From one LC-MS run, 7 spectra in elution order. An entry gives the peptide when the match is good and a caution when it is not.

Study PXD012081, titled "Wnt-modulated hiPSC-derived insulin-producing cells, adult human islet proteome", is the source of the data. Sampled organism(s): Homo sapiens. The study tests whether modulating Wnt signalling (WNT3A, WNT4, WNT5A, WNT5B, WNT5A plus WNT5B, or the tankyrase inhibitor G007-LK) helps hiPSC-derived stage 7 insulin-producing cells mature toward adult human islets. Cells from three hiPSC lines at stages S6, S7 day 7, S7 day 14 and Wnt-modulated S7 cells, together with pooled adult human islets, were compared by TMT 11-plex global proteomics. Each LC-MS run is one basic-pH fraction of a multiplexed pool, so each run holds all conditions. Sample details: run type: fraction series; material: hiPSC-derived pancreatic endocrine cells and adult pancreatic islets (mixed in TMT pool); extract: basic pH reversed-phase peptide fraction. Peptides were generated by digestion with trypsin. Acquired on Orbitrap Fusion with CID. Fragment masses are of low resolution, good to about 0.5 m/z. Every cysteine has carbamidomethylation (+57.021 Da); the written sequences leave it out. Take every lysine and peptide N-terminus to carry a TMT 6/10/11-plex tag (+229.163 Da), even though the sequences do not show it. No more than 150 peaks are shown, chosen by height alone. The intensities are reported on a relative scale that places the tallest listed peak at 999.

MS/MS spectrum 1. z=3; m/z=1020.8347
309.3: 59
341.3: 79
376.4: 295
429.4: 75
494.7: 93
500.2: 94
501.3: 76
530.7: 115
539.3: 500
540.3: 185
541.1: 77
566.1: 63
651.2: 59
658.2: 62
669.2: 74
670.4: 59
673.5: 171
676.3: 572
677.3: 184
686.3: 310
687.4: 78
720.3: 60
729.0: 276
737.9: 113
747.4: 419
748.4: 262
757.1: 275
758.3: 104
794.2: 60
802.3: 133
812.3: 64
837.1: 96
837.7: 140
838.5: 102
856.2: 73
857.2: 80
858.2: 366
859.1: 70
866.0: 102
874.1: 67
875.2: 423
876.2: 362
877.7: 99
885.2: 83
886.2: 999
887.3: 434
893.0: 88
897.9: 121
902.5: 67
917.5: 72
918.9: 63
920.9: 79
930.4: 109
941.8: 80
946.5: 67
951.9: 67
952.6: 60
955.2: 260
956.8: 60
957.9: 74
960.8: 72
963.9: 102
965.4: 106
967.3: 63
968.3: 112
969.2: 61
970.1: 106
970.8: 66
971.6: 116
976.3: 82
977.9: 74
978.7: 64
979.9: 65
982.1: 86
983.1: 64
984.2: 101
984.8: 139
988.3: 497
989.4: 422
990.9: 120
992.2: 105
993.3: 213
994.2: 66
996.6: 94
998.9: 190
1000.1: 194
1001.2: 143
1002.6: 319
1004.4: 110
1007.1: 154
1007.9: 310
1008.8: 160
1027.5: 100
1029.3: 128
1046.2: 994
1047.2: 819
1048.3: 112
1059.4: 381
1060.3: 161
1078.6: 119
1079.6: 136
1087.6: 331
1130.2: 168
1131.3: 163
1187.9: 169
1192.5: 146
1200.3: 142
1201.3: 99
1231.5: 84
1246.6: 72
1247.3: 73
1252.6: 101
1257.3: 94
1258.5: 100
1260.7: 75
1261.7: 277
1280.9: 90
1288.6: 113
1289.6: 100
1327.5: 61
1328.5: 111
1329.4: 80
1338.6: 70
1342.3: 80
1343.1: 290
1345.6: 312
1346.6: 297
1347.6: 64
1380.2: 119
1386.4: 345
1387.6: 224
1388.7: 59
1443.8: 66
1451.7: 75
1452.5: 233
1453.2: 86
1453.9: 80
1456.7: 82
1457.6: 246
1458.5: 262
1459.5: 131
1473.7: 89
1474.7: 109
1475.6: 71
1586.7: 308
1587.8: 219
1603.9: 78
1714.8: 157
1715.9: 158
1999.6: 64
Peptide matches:
1. AAQGEAECPGGEAEQGGTAAIQAHYK at M+1 [95%]
Explained peaks:
y6^2+ 494.7
b3 500.2
y2 539.3
y2 M+1 540.3
b5-17 669.2
y11^2+ 673.5
y3 676.3
y3 M+1 677.3
b5 686.3
b5 M+1 687.4
b13-18^2+ 720.3
y4 747.4
y4 M+1 748.4
b6 757.1
b6 M+1 758.3
y13^2+ 802.3
y14^2+ 837.7
b15^2+ 858.2
y5 875.2
b16^2+ or b7 886.2
y16^2+ 930.4
b18^2+ 965.4
y6 988.3
y18^2+ 1007.9
b20-18^2+ 1027.5
b8-17 1029.3
b8 1046.2
b8 M+1 1047.2
y7 1059.4
y7 M+1 1060.3
y19^2+ 1087.6
y21^2+ 1187.9
b23^2+ 1192.5
b10 1200.3
b10 M+1 1201.3
y9 1231.5
b11 1257.3
y23^2+ 1280.9
y10 1288.6
y10 M+1 1289.6
y11-17 1328.5
y11-17 M+1 1329.4
y11 1345.6
y11 M+1 1346.6
y25^2+ 1380.2
b12 1386.4
b12 M+1 1387.6
y12-17 1456.7
b13 1457.6
b13 M+1 1458.5
y12 1473.7
b14 1586.7
b14 M+1 1587.8
b15 1714.8
b15 M+1 1715.9

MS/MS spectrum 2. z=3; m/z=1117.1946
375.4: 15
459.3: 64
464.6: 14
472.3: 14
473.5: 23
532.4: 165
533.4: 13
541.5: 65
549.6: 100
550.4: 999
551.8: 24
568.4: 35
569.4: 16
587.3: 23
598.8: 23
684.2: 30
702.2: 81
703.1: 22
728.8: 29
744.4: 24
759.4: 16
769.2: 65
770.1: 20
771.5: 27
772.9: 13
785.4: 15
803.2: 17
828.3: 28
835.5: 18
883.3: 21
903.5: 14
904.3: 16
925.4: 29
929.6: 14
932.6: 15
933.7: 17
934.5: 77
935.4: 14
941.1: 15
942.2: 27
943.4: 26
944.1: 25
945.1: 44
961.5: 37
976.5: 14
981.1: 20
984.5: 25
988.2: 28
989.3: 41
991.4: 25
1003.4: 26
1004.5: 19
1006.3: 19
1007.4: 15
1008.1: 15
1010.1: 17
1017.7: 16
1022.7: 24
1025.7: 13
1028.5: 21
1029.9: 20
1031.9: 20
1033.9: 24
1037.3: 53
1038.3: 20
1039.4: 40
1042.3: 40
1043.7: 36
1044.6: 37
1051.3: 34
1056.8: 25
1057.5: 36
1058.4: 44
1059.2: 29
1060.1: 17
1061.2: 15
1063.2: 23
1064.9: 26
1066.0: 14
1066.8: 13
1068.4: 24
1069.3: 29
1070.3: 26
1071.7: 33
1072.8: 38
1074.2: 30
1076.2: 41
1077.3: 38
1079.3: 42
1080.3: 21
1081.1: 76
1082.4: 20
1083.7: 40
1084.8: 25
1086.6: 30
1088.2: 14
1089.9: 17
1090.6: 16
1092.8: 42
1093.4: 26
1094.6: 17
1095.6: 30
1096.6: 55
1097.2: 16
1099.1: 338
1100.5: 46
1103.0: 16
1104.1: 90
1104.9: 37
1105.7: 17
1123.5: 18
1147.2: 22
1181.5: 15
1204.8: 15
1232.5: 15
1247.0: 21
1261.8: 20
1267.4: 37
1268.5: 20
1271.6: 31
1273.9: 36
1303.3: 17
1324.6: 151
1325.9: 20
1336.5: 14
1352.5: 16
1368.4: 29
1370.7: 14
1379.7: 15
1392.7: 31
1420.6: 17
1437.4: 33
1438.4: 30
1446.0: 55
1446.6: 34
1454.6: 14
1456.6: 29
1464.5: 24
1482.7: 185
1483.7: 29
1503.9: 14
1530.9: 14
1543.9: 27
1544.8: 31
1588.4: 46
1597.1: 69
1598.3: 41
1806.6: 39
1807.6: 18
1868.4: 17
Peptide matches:
1. NDQDTWDYTNPNLSGQGDPGSNPN[Deamidated]KR [95%]
Explained peaks:
b2 459.3
y2 532.4
y2 M+1 533.4
y8^2+ 550.4
b3 587.3
b4 702.2
b4 M+1 703.1
y4 744.4
y16^2+ 934.5
y7-18 984.5
b6 989.3
y17^2+ 991.4
b7 1104.1
b7 M+1 1104.9
b8 1267.4
b8 M+1 1268.5
y10 1271.6
y22^2+ 1324.6
b9 1368.4
y12 1456.6
b10-18 1464.5
b10 1482.7
b10 M+1 1483.7
b13 1806.6
b13 M+1 1807.6

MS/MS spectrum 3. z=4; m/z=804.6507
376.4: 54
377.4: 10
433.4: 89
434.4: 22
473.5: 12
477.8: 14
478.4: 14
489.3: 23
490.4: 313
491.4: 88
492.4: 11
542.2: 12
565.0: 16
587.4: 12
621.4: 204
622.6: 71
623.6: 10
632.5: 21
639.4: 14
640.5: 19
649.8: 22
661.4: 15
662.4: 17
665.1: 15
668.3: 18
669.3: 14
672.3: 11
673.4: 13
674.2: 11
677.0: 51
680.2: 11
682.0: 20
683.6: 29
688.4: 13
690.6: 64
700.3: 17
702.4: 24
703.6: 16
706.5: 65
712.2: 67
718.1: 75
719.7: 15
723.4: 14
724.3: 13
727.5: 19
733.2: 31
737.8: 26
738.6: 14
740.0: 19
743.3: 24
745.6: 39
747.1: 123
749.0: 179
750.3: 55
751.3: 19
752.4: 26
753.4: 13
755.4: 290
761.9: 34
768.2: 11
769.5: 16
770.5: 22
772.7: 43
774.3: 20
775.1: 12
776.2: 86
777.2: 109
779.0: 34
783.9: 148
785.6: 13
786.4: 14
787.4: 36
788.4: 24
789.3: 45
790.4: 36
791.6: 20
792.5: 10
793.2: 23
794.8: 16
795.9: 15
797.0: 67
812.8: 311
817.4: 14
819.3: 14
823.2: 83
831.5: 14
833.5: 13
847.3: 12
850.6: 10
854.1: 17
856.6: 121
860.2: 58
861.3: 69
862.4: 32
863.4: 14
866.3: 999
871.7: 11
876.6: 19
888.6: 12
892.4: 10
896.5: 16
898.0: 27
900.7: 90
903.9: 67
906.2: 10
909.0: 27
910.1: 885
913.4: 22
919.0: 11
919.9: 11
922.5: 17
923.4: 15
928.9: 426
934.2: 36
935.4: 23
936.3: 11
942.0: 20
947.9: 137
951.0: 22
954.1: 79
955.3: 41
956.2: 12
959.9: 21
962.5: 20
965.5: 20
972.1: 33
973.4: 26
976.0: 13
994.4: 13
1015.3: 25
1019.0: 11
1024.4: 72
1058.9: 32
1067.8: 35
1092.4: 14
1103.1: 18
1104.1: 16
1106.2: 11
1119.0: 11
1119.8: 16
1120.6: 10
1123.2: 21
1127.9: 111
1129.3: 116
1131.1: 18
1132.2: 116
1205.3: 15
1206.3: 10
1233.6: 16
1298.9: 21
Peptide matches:
1. SNQLFN[Deamidated]GHGGHIMPPTQSQFGEMGGK [80%]
2. SN[Deamidated]QLFNGHGGHIMPPTQSQFGEMGGK [10%]
Too few site-determining ions to place the modification firmly.
Explained peaks, taking the likeliest candidate:
y1 376.4
y1 M+1 377.4
y2 433.4
y2 M+1 434.4
y3 490.4
y3 M+1 491.4
y4 621.4
y4 M+1 622.6
b12^2+ 747.1
y5 750.3
y5 M+1 751.3
y13^2+ 797.0
b13^2+ 812.8
b21^3+ 823.2
b15-18^2+ 900.7
b24^3+ 928.9
b25^3+ 947.9
b18^2+ 1067.8

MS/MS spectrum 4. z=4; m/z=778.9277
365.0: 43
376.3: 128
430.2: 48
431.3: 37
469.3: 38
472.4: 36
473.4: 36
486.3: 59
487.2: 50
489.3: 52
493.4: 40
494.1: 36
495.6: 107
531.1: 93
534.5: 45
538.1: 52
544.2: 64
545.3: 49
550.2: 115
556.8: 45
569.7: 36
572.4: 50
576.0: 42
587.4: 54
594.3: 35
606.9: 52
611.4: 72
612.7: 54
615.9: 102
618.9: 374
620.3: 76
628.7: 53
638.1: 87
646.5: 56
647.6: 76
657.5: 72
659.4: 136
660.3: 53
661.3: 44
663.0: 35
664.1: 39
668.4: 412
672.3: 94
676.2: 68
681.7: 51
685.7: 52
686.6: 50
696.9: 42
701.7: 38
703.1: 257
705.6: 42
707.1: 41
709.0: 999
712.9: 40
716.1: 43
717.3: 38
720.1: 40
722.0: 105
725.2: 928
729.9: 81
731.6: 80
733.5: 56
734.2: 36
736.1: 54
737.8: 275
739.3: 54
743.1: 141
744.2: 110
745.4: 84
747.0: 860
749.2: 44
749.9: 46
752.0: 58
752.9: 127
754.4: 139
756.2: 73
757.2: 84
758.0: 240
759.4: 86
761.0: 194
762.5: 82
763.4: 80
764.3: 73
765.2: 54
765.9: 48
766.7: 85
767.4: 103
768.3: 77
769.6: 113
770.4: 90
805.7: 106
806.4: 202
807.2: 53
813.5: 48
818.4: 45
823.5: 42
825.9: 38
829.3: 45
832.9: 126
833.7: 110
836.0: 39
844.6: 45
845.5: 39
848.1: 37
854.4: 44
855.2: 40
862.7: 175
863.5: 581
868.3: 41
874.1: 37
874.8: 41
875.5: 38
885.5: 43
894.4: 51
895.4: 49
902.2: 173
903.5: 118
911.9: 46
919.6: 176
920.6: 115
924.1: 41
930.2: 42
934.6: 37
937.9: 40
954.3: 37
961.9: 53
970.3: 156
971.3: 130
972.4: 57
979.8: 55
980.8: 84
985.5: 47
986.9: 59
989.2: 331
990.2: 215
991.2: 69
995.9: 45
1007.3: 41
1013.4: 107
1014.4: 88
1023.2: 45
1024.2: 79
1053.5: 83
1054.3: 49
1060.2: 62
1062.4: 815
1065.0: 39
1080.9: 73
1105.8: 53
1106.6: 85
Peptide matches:
1. TVNDDQSPSTLNYLVHLQERPVK at M+1 [60%]
2. TVNDDQSPSTLNYLVHLQ[Deamidated]ERPVK [40%]
The extra dalton could be deamidation or an isotope peak.
Explained peaks, taking the likeliest candidate:
y1 376.3
b2 430.2
b3 544.2
y3 572.4
b4 659.4
b4 M+1 660.3
b5-17 757.2
y11^2+ 806.4
b13^2+ 832.9
b6 902.2
y13^2+ 919.6
y14^2+ 970.3
y6 985.5
b7 989.2
b7 M+1 990.2
y15^2+ 1013.4
y16^2+ 1062.4

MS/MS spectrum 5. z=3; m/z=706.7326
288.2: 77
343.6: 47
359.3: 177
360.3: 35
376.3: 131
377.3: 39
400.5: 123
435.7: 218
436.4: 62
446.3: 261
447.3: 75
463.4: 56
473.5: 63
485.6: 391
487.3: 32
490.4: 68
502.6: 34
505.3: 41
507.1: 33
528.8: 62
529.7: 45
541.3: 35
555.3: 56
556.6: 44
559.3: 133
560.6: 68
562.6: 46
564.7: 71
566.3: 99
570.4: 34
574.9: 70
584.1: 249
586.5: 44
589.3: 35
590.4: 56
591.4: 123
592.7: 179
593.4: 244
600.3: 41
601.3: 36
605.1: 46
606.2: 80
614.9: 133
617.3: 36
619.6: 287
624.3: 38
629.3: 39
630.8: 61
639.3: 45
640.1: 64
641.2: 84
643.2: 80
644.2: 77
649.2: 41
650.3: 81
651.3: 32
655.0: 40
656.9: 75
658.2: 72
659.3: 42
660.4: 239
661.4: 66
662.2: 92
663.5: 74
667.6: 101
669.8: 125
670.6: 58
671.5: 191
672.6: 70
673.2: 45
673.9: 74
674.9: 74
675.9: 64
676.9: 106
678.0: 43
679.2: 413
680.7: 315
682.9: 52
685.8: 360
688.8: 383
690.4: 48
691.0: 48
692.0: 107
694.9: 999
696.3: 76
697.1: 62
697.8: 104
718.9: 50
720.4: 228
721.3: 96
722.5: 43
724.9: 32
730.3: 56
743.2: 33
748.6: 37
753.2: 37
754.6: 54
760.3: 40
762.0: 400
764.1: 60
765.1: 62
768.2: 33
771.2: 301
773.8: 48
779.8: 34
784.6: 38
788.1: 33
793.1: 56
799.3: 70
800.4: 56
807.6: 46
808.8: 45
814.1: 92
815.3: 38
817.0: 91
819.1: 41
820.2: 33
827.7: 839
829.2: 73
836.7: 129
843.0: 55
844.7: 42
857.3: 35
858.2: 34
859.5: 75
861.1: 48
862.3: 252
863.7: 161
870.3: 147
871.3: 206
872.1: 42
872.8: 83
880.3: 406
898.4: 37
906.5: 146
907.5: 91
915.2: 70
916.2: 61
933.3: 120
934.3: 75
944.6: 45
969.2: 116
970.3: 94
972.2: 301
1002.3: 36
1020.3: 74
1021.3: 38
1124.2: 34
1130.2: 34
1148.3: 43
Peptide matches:
1. EQQALAVQSATTTLSALR at M+1 [99%]
Explained peaks:
y2 288.2
y3 or b1 359.3
y4 446.3
y4 M+1 447.3
b2 487.3
y5 559.3
y6 660.4
y6 M+1 661.4
b11^2+ 679.2
b13-18^2+ 771.2
b14-18^2+ 827.7
b14^2+ 836.7
y17^2+ or b15^2+ 880.3
b17^2+ 972.2

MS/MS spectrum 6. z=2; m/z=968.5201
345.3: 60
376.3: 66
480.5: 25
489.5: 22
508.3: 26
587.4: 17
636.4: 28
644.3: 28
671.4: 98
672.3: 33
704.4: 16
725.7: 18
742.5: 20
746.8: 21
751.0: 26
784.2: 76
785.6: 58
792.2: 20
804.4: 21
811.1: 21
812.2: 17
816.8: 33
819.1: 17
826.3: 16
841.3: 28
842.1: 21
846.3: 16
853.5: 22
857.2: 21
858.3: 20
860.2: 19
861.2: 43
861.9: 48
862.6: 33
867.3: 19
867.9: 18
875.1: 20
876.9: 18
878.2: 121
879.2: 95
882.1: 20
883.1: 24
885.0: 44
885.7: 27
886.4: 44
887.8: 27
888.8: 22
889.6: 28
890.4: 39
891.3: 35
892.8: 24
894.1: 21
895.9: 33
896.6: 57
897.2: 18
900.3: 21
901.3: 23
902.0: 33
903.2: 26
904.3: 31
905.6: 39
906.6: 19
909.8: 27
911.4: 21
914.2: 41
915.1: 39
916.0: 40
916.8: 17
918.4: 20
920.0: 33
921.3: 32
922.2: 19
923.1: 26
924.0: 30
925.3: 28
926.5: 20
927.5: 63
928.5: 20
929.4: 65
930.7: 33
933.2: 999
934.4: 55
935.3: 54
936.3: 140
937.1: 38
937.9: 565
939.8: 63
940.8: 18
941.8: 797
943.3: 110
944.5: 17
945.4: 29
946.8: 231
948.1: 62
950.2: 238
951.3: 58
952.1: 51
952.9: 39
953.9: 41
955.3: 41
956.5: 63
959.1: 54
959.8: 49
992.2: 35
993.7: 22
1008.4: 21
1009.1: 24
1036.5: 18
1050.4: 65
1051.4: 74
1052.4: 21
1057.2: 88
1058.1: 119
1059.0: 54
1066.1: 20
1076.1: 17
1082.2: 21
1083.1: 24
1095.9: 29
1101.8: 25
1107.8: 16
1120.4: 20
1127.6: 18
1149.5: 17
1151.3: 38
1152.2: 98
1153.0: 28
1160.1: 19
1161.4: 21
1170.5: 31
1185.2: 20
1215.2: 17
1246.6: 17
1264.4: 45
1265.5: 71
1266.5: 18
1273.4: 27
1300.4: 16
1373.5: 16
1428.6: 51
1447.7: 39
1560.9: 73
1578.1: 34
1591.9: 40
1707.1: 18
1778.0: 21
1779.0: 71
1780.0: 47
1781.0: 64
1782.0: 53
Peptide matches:
1. DYYLTGDQNFLK at M+1 [70%]
2. DYYLTGDQN[Deamidated]FLK [20%]
The extra dalton could be deamidation or an isotope peak.
Explained peaks, taking the likeliest candidate:
y1 376.3
y3 636.4
b3 671.4
b3 M+1 672.3
b4 784.2
a5 857.2
y5 878.2
y7 1050.4
b7 1057.2
b10-18 1428.6

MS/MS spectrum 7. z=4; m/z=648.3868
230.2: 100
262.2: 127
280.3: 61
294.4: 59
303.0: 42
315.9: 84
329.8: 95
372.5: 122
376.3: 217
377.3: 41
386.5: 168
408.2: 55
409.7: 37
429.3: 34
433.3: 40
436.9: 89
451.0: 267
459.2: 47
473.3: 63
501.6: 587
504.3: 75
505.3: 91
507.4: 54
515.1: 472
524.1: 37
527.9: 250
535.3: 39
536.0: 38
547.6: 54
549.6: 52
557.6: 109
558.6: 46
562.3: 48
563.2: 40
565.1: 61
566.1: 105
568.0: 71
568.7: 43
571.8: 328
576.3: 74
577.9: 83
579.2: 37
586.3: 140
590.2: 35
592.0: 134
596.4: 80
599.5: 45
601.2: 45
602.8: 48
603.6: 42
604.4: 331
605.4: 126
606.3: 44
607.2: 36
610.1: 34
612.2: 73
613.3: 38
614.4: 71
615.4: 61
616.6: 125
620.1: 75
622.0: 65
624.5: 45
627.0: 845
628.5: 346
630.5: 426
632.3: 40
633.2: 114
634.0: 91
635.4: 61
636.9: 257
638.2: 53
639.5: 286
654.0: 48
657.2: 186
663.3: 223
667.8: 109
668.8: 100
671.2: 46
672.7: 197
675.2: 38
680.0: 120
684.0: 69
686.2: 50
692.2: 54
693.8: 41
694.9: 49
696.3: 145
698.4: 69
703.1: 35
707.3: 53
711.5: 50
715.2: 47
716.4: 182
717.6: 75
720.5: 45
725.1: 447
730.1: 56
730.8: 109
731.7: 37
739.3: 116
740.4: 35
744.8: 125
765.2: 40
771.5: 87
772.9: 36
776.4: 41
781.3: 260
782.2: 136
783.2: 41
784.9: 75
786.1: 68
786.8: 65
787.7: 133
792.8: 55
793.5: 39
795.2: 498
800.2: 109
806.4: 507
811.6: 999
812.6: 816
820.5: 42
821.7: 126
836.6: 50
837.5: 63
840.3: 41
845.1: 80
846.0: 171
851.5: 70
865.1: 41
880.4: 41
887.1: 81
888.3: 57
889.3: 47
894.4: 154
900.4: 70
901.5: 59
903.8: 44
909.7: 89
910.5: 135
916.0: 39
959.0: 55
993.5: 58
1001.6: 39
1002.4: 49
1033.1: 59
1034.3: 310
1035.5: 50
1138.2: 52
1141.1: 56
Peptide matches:
1. KALEQLNGFELAGRPMK at M+1 [99%]
Explained peaks:
b2^2+ 329.8
y1 376.3
y1 M+1 377.3
b3^2+ 386.5
b4^2+ 451.0
y7^2+ 501.6
y2 507.4
b5^2+ 515.1
y8^2+ 566.1
b6^2+ 571.8
y3-18 586.3
y3 604.4
y3 M+1 605.4
b7^2+ 628.5
a2 630.5
y9^2+ 639.5
b8^2+ 657.2
y10^2+ 667.8
y11^2+ 725.1
b9^2+ 730.8
b3 771.5
b10^2+ 795.2
y13^2+ 846.0
b12^2+ 887.1
y7 1001.6